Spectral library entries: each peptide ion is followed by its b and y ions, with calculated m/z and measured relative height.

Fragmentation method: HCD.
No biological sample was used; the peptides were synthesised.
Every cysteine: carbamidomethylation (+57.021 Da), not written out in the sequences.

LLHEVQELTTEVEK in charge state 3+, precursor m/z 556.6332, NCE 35
147.113	14	y1
227.175	2	b2
276.155	24	y2
303.161	3	y5(2+)
353.685	3	y6(2+)
360.706	6	b6(2+)
364.234	25	b3
375.224	25	y3
425.227	8	b7(2+)
493.277	40	b4
504.266	17	y4
592.345	36	b5
605.314	46	y5
706.362	100	y6
720.404	27	b6
819.446	22	y7
849.446	46	b7
948.488	15	y8
962.531	3	b8

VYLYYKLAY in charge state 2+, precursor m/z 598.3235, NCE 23
182.081	19	y1
253.118	7	y2
263.139	93	b2
376.223	29	b3
467.258	10	y7(2+)
494.297	8	y4
507.787	3	b8(2+)
539.286	5	b4
548.789	8	y8(2+)
657.361	35	y5
702.350	2	b5
820.424	63	y6
933.508	100	y7
943.529	8	b7
1014.566	18	b8
1096.571	11	y8

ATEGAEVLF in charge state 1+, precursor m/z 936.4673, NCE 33
173.092	17	b2
279.170	27	y2
302.135	11	b3
359.156	52	b4
430.193	48	b5
559.236	100	b6
658.304	49	b7

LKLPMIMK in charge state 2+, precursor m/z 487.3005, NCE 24
147.113	4	y1
242.186	35	b2
278.153	4	y2
355.270	19	b3
391.237	2	y3
430.758	23	y7(2+)
522.278	2	y4
583.364	1	b5
619.331	66	y5
696.448	2	b6
732.415	100	y6
827.488	3	b7
860.510	8	y7

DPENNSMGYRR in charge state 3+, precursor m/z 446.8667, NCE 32
175.119	13	y1
213.087	8	b2
276.156	6	y4(2+)
341.676	7	y5(2+)
342.130	3	b3
385.192	12	y6(2+)
442.214	20	y7(2+)
499.235	78	y8(2+)
551.305	4	y4
563.757	100	y9(2+)
612.283	10	y10(2+)
682.345	1	y5
769.377	1	y6

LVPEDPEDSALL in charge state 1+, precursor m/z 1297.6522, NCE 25
744.377	27	y7
780.377	2	b7
859.404	4	y8
895.404	3	b8
982.436	5	b9
1053.474	15	b10
1085.500	100	y10
1166.558	19	b11
1184.568	1	y11

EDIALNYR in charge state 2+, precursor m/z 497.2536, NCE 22
175.119	3	y1
245.077	30	b2
318.677	6	y5(2+)
338.182	17	y2
358.161	14	b3
375.219	14	y6(2+)
429.198	8	b4
452.225	74	y3
542.282	2	b5
565.309	82	y4
636.346	100	y5
749.430	24	y6
864.457	4	y7

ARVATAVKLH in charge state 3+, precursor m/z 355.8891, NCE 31
156.077	100	y1
199.629	1	b4(2+)
228.146	17	b2
248.666	12	y4(2+)
250.153	3	b5(2+)
269.161	48	y2
284.184	6	y5(2+)
327.214	24	b3
334.708	3	y6(2+)
397.256	44	y3
398.251	57	b4
399.253	10	b8(2+)
455.795	1	b9(2+)
496.324	26	y4
499.299	35	b5
567.361	15	y5
570.336	43	b6
668.409	3	y6
669.404	7	b7